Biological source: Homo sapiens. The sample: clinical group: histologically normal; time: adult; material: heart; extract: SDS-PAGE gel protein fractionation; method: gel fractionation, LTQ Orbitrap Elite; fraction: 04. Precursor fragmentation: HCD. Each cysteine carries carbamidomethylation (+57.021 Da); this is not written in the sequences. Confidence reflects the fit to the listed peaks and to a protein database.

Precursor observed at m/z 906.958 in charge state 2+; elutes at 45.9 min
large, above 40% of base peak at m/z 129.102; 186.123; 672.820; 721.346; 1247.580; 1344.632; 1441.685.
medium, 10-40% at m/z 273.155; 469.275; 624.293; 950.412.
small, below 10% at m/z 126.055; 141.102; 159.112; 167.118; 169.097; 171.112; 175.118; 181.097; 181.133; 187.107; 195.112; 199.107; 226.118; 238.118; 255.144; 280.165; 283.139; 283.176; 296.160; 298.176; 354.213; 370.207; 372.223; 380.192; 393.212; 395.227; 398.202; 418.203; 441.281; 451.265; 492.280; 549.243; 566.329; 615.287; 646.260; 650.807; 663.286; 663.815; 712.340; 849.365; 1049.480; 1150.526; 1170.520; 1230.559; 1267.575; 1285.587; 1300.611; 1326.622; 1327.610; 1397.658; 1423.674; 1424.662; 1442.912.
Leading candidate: VSGKPPPTVTWNMNER, probability 99%
Modified residues: none | Intensity explained: 86% | Cleavages seen: 12 of 15 | Species: Homo sapiens | Precursor neutral mass: 1811.901 Da
Fragment assignments:
  159.112 a2
  167.118 int PP-CO
  169.097 b2-H2O
  171.112 int PT-CO
  175.118 y1
  181.097 int PT-H2O
  186.123 int GK
  187.107 b2
  195.112 int PP
  199.107 int PT
  226.118 b3-H2O
  255.144 int SGK-H2O
  273.155 int SGK
  280.165 int PTV-H2O
  283.176 int GKP
  296.160 int PPT
  298.176 int PTV
  354.213 b4-H2O
  370.207 int SGKP
  372.223 b4
  393.212 int PPPT
  395.227 int PPTV
  418.203 y3
  441.281 a5
  451.265 b5-H2O
  469.275 b5
  492.280 int PPPTV
  549.243 y4
  566.329 b6
  615.287 y10-H2O++
  624.293 y10++
  646.260 y5-NH3
  663.286 y5
  663.815 y11-H2O++
  672.820 y11++
  712.340 y12-H2O++
  721.346 y12++
  849.365 y6
  950.412 y7
  1049.480 y8
  1150.526 y9
  1230.559 y10-NH3
  1247.580 y10
  1326.622 y11-H2O
  1327.610 y11-NH3
  1344.632 y11
  1423.674 y12-H2O
  1424.662 y12-NH3
  1441.685 y12